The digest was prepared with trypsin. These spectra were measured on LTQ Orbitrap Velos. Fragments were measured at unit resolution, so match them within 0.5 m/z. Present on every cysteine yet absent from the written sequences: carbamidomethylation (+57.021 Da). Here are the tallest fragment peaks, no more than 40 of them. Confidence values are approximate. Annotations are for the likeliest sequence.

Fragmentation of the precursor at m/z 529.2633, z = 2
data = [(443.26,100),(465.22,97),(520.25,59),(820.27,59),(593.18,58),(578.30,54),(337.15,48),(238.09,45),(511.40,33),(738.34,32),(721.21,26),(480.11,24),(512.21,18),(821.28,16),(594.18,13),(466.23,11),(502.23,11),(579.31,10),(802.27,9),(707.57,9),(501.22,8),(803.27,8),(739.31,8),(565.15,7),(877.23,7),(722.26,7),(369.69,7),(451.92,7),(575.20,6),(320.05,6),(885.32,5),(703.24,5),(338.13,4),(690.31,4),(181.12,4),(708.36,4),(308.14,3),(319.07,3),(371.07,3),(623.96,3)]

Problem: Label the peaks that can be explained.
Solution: 181.12 y_1, 238.09 y_2, 337.15 y_3, 465.22 y_4, 578.30 y_5, 738.34 y_6, 369.69 y_6^2, 885.32 y_7, 443.26 y_7^2, 320.05 b_3, 480.11 b_4, 593.18 b_5, 721.21 b_6, 820.27 b_7, 877.23 b_8, 319.07 y_3-H2O, 575.20 b_5-H2O, 703.24 b_6-H2O, 802.27 b_7-H2O, 565.15 a_5, 520.25 precursor-H2O^2, 466.23 y_4+i, 579.31 y_5+i, 594.18 b_5+i, 722.26 b_6+i, 739.31 y_6+i, 821.28 b_7+i

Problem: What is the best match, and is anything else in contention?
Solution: GDFCIQVGR[+6.0201]
Match confidence: firm
Competing matches: none in contention